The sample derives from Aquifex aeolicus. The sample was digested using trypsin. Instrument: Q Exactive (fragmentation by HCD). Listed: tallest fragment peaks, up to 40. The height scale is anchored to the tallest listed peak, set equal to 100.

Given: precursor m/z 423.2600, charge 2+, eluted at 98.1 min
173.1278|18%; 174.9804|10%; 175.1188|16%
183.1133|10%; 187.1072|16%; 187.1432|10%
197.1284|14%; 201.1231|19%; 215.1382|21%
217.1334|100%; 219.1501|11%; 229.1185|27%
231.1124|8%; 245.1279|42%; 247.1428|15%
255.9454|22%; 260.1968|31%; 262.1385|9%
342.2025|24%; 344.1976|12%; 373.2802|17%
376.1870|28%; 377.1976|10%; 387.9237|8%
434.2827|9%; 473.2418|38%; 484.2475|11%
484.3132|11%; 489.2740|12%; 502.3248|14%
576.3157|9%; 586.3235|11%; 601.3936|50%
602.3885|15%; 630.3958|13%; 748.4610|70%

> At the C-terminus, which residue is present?
K = lysine.

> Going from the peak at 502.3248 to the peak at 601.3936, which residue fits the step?
With a residue mass of 99.0684, valine (V) matches the gap of 99.0688.

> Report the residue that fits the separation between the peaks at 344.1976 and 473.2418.
Between the peaks lies a gap of 129.0442, matching glutamate (E), for which the residue mass is 129.0426.

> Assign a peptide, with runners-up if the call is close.
PFVEILK
Est. probability: 99%
Runners-up: none

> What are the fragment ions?
201.1231 → internal VE-CO
217.1334 → a2
219.1501 → internal FV-CO
229.1185 → internal VE
245.1279 → b2
247.1428 → internal FV
260.1968 → y2
342.2025 → internal VEI
344.1976 → b3
373.2802 → y3
376.1870 → internal FVE
473.2418 → b4
484.3132 → y4-H2O
489.2740 → internal FVEI
502.3248 → y4
586.3235 → b5
601.3936 → y5
748.4610 → y6

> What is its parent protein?
Hydrogenase small subunit (mbhS1, O66894), residues 136 to 142.

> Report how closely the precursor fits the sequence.
The error is -0.5 ppm, given a calculated m/z of 423.2602.

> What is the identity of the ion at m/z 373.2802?
The peak at m/z 373.2802 is assigned to y3, which represents the last 3 residues (ILK), charge 1+.

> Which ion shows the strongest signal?
The ion a2 gives the peak at m/z 217.1334; it corresponds to the first 2 residues (PF), charge 1+, minus CO.